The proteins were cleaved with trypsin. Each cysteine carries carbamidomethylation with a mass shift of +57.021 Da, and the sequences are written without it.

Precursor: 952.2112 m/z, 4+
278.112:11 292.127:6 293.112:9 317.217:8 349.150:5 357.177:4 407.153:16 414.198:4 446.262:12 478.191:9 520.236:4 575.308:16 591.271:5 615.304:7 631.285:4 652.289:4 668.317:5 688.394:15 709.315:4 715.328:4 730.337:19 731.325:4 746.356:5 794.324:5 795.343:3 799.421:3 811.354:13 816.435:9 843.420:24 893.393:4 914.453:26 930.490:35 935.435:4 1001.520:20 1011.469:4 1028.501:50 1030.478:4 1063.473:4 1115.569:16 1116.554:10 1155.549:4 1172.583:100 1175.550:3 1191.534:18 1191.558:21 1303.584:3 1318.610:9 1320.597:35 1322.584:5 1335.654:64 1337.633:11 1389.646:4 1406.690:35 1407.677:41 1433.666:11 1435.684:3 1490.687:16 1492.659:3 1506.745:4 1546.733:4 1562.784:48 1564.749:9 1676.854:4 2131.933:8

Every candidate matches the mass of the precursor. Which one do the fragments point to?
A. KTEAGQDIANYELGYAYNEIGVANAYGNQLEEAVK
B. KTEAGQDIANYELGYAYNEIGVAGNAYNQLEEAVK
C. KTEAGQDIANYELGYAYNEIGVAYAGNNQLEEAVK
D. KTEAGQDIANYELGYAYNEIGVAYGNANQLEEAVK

The answer is D.

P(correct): 0.99
Fragment matches:
278.11  internal-NY
292.13  internal-GYA
293.11  internal-YE
317.22  y3
349.15  internal-ANY
357.18  internal-QDI
407.15  internal-NYE
414.20  internal-GQDI
446.26  y4
478.19  internal-ANYE
520.24  internal-NYEL
575.31  y5
615.30  b6
652.29  b12-NH3^2
688.39  y6
730.34  b7
799.42  y7-NH3
816.44  y7
843.42  b8
914.45  b9
930.49  y8
935.44  b17-H2O^2
1001.52  y9
1011.47  b10-NH3
1028.50  b10
1115.57  y10
1155.55  y11-NH3
1172.58  y11
1191.56  b11
1303.58  b12-NH3
1318.61  y12-NH3
1320.60  b12
1335.65  y12
1337.63  b25-NH3^2
1389.65  y25^2
1406.69  y13
1433.67  b13
1490.69  b14
1562.78  y15